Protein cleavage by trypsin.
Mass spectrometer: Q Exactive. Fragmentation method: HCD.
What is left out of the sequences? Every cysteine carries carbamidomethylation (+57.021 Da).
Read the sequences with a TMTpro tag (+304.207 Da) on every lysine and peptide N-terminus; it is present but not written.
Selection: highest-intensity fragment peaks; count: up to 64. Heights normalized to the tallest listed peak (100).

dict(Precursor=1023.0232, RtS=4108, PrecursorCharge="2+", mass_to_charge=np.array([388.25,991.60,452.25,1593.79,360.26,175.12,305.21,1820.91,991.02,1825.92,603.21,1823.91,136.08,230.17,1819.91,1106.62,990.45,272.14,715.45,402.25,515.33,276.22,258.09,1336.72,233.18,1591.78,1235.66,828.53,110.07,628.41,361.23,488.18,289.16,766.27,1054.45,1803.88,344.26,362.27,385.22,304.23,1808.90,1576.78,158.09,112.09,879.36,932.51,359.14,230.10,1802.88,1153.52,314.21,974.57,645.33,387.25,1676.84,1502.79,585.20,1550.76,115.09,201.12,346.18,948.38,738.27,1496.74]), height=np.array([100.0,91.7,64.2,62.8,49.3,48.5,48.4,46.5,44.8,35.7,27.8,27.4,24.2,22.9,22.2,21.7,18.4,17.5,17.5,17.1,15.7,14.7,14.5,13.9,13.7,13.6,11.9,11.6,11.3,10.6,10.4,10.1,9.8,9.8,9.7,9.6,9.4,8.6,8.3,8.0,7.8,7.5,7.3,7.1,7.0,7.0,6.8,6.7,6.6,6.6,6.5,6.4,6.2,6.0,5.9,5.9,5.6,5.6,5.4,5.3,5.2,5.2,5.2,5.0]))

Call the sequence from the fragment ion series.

The precursor is at m/z 1023.0232, its charge is 2+, and its neutral mass is 2044.032 Da.

y ions read from the C-terminal end; the starting point is water plus a proton (19.018):
y1 175.12: +156.10 = R
y2 289.16: +114.04 = N
y3 402.25: +113.09 = L/I
y4 515.33: +113.08 = L/I
y5 628.41: +113.08 = L/I
y6 715.45: +87.04 = S
y7 828.53: +113.08 = L/I
y8 991.60: +163.07 = Y
y9 1106.62: +115.02 = D
y10 1235.66: +129.04 = E
y11 1336.72: +101.06 = T
y12 1496.74: +160.02 = C(+57.02)
y13 1593.79: +97.05 = P
Delta (MH+ - last y): 451.25 = M(+15.99) with the terminal +304.21

Here is the b series, read from the N-terminus and starting from a proton (1.007):
b1 452.25: +451.24 = M(+15.99) with the terminal +304.21
b ion 1054.45: +602.20 = a stretch that the mass alone does not identify

Assigned peptide M(ox)PCTEDYLSLILNR, theoretical mass 2044.029 Da. Telling L from I takes more than these masses.

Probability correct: 0.99
Explained peaks:
| m/z | ion |
|---|---|
| 112.09 | R-NH3 immonium |
| 136.08 | Y immonium |
| 158.09 | y1-NH3+ |
| 175.12 | y1+ |
| 201.12 | int(LS) |
| 230.10 | int(PC-CO) |
| 258.09 | int(PC) |
| 272.14 | y2-NH3+ |
| 289.16 | y2+ |
| 305.21 | cleaved tag |
| 314.21 | int(LSL) |
| 359.14 | int(PCT) |
| 385.22 | y3-NH3+ |
| 402.25 | y3+ |
| 452.25 | b1+ |
| 488.18 | int(PCTE) |
| 515.33 | y4+ |
| 603.21 | int(PCTED) |
| 628.41 | y5+ |
| 645.33 | b3-CH4SO+ |
| 715.45 | y6+ |
| 766.27 | int(PCTEDY) |
| 828.53 | y7+ |
| 974.57 | y8-NH3+ |
| 990.45 | b6-CH4SO+ |
| 991.02 | p-CH4SO++ |
| 991.60 | y8+ |
| 1054.45 | b6+ |
| 1106.62 | y9+ |
| 1153.52 | b7-CH4SO+ |
| 1235.66 | y10+ |
| 1336.72 | y11+ |
| 1496.74 | y12+ |
| 1576.78 | y13-NH3+ |
| 1593.79 | y13+ |